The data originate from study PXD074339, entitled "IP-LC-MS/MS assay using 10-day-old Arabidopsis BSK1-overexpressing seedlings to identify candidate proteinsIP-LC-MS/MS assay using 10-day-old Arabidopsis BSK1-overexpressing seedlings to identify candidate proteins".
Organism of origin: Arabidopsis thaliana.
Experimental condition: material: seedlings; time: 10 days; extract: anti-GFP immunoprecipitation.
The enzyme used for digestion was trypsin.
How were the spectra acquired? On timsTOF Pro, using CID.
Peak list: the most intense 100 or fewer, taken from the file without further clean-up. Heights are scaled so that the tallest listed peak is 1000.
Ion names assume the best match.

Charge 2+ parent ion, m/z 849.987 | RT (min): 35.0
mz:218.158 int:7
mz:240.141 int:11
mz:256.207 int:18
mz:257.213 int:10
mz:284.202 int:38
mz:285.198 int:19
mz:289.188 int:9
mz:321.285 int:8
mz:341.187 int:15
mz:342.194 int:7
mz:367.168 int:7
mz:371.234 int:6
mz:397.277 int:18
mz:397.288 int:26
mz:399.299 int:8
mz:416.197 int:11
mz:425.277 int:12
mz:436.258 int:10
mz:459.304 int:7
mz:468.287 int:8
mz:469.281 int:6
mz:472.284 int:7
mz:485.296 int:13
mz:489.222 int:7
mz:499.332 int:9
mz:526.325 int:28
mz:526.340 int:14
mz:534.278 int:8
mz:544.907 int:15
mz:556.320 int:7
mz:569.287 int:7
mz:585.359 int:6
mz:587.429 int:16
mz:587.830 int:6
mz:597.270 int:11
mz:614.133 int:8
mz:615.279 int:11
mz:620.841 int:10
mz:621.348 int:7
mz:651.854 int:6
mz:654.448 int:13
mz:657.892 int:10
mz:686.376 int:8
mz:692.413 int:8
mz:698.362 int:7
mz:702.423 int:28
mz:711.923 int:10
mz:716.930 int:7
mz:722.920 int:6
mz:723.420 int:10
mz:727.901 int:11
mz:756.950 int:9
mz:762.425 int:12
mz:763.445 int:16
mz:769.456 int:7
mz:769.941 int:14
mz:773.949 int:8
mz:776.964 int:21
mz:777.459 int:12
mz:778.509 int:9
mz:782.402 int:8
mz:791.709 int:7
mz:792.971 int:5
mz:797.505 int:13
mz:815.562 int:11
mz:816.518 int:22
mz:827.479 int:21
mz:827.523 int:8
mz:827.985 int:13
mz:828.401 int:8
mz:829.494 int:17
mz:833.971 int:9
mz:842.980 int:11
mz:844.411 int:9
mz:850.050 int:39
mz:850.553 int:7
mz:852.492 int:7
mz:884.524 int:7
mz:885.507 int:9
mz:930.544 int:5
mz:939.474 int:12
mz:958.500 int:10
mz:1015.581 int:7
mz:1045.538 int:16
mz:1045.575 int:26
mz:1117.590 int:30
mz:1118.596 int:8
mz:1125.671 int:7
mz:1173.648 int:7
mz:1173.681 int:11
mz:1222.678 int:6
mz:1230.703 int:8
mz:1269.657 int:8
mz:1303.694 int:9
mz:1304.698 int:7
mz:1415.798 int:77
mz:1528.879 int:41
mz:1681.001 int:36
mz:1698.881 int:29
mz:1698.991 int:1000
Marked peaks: y3 +AAK at 289.188 | y5 +VA at 459.304 | y7 +KD at 702.423 | y9 +DL at 930.544 | y10 +D at 1045.538 | y11 +K at 1173.648 | y12²⁺ +E at 651.854 | y13 +I at 1415.798 | y14 +L at 1528.879 | b2 +(+57.02)-LL at 284.202 | b3 +I at 397.277 | b4 +E at 526.325 | b6 +KD at 769.456 | b9 +DLK at 1125.671 | b10²⁺ +D at 620.841 | y6-H2O at 556.320 | y8-H2O at 797.505 | b10-H2O at 1222.678 | a2 at 256.207 | p at 1698.991 | b10²⁺+i at 621.348
Potential peptides:
1) (+57.02)-LLIEKDDLKDVAAAK (about even)
Observed mass: 1697.959 Da